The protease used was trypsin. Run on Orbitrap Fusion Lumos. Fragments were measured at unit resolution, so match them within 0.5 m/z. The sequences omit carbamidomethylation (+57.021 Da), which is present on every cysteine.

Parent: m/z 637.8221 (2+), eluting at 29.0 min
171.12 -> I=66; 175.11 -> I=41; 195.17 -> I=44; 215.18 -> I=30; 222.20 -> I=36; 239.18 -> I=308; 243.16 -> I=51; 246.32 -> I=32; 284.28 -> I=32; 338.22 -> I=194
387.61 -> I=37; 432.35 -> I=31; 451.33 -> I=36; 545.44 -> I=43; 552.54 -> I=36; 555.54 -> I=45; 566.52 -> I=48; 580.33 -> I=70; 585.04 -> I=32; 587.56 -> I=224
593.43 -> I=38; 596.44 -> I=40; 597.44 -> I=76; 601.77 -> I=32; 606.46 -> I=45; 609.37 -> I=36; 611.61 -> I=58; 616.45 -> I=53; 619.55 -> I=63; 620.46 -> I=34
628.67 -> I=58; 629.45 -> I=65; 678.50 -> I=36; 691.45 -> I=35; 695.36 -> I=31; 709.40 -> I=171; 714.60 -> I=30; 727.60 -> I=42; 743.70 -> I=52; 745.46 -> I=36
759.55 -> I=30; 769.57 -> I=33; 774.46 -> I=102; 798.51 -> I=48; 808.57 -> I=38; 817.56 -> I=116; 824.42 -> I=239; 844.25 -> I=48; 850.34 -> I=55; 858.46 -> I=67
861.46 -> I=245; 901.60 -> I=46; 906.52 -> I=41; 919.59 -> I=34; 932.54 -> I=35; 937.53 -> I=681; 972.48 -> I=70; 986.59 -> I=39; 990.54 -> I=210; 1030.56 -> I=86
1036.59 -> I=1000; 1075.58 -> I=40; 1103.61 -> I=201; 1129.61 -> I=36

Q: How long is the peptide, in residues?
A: It contains 10 residues.

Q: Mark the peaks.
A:
175.11 → y1
239.18 → b2
338.22 → b3
451.33 → b4
580.33 → y4
587.56 → y9++
691.45 → y5-H2O
695.36 → b6
709.40 → y5
824.42 → y6
858.46 → b7
919.59 → y7-H2O
937.53 → y7
1036.59 → y8

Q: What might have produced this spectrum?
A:
- THVLDEYLER, confident

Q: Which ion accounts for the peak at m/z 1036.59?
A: The peak at m/z 1036.59 is the ion y8, which here means the last 8 residues (VLDEYLER), charge 1+.

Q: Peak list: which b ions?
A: b2, b3, b4, b6 and b7.

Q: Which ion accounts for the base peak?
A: Identity of m/z 1036.59: y8 - the last 8 residues (VLDEYLER), charge 1+.

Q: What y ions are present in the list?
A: y1, y4, y5, y6, y7, y8 and y9.